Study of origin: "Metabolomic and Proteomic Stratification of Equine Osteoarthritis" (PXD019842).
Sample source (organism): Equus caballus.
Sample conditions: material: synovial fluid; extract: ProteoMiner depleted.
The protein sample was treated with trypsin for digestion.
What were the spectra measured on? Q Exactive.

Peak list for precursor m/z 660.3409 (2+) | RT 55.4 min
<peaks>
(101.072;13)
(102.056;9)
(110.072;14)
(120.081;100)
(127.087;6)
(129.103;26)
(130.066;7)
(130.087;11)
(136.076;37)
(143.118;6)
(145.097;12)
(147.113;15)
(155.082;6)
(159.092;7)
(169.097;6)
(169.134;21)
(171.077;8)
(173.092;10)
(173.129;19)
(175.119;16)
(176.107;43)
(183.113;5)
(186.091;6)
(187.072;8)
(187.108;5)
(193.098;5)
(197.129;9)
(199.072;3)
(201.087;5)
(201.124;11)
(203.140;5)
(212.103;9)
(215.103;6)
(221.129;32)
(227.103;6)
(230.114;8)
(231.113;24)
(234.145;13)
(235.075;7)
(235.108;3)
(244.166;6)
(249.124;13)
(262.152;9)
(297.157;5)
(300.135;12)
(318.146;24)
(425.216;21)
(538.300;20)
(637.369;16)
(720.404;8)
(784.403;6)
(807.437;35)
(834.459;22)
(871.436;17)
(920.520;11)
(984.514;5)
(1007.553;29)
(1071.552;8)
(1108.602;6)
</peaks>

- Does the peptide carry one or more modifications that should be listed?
  Yes; oxidation on M6.

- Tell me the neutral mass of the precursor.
  The neutral mass is 1318.667 Da, from (m/z − 1.00728) × 2.

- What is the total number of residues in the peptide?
  Residues: 11.

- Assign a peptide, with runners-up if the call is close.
  FTSLSM(+15.99)VLYSR, probability 99%

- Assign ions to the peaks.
  120.081 immonium F | 136.076 immonium Y | 173.129 internal SL-CO | 175.119 y1 | 183.113 internal SL-H2O | 201.124 internal SL | 221.129 a2 | 231.113 b2-H2O | 235.075 internal SM(+15.99) | 249.124 b2 | 262.152 y2 | 318.146 b3-H2O | 425.216 y3 | 538.300 y4 | 637.369 y5 | 720.404 y6-CH4SO | 784.403 y6 | 807.437 y7-CH4SO | 871.436 y7 | 920.520 y8-CH4SO | 984.514 y8 | 1007.553 y9-CH4SO | 1071.552 y9 | 1108.602 y10-CH4SO

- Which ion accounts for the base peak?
  The peak at m/z 120.081 is the ion immonium F, which here means the immonium ion of phenylalanine.

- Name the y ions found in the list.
  y1, y2, y3, y4, y5, y6, y7, y8 and y9.